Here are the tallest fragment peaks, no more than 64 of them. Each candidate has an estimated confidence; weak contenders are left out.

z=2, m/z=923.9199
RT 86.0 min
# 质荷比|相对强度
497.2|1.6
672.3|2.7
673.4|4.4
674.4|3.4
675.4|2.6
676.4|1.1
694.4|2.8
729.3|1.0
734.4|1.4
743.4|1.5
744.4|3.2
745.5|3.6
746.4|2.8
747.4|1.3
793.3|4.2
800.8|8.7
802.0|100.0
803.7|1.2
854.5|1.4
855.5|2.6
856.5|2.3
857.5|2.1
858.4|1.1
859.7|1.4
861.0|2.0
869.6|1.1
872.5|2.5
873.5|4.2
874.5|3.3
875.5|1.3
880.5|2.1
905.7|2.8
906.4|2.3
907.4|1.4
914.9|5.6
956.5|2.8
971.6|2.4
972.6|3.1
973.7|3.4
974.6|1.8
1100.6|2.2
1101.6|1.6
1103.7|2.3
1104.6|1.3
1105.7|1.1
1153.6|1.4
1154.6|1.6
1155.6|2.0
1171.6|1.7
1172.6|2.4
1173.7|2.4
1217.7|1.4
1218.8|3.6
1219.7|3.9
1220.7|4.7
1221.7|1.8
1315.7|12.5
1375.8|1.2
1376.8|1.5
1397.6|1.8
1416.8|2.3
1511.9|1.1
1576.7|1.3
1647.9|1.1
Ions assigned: 1315.7 is y11 | 914.9 is precursor-H2O++ | 873.5 is b8-H2O | 1218.8 is y10 | 744.4 is b7 | 956.5 is y8 | 694.4 is y6 | 1103.7 is y9 | 1416.8 is y12 | 1104.6 is y9 isotope
Call: QAAC(+57.02)TPDFYVFDGDLK (99%)
Chemical formula: C83H119N19O27S | Theoretical neutral mass: 1845.8244 Da | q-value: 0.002 | Protein match: Peroxiredoxin (HNR31_002113, A0A7V9Z7E9) | Protein positions: 118-133 | Neutral mass: 1845.825 Da | Cleavage: one end was not made by the enzyme | Stretches of unproven order: Q1-C4, Y9-V10, F11-K16

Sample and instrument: Sample organism: Thermaerobacillus caldiproteolyticus. Conditions of this sample: strain: 1A02591; material: culture supernatant (secretome); medium: casein medium (0.3% casein, 0.2% yeast extract, artificial seawater, pH 7.5); time: 12 h growth at 55°C; extract: TCA/acetone precipitated proteins, trypsin digest; genome: JAEILW000000000. Proteolysis: trypsin. Acquisition: CID on LTQ Orbitrap Elite. Fragment masses are of low resolution, good to about 0.5 m/z.